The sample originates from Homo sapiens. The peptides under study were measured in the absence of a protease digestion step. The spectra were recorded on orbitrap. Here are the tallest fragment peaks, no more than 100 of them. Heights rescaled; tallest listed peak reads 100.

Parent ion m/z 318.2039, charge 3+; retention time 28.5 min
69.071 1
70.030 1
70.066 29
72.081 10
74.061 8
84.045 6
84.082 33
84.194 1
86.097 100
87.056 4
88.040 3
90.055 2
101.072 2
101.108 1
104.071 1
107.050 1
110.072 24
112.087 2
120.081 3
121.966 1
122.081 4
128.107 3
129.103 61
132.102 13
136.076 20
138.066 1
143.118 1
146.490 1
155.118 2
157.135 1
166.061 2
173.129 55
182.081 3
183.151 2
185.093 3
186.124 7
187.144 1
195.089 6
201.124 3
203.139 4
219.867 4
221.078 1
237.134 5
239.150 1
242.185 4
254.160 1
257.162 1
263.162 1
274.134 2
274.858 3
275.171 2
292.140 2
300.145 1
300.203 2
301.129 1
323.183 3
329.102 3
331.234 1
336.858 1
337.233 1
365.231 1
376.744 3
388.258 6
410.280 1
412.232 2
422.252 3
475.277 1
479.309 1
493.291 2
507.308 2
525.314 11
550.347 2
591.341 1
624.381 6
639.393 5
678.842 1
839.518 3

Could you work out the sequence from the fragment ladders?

Precursor m/z 318.2039 at 3+ works out to 951.590 Da neutral mass.

y series read C-terminus first; origin at water plus a proton (19.018):
y1 132.102: +113.084 = L/I
y2 203.139: +71.037 = A
y3 331.234: +128.095 = K
y4 388.258: +57.024 = G
y5 525.314: +137.056 = H
y6 624.381: +99.067 = V
From the final y ion to the whole peptide (MH+): 328.22 = an unread stretch

What the steps support is (328.22 Da)VHGKAL; they leave the rest open. L stands for leucine or isoleucine, which have the same mass.

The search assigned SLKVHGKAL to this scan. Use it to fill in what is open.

SLK weighs 328.211, for the gap of 328.22.
The peptide's calculated mass is 951.587 Da.

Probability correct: 99%
Ions assigned: 132.102 y1, 203.139 y2, 331.234 y3, 388.258 y4, 525.314 y5, 263.162 y5++, 624.381 y6, 376.744 y7++, 201.124 b2, 410.280 b4-H2O, 173.129 a2, 186.124 int GK, 195.089 int HG, 237.134 int VH, 242.185 int LK, 257.162 int GKA, 323.183 int HGK, 365.231 int KVH, 422.252 int KVHG, 72.081 V immonium, 84.082 K-NH3 immonium, 86.097 L/I immonium, 101.108 K immonium, 110.072 H immonium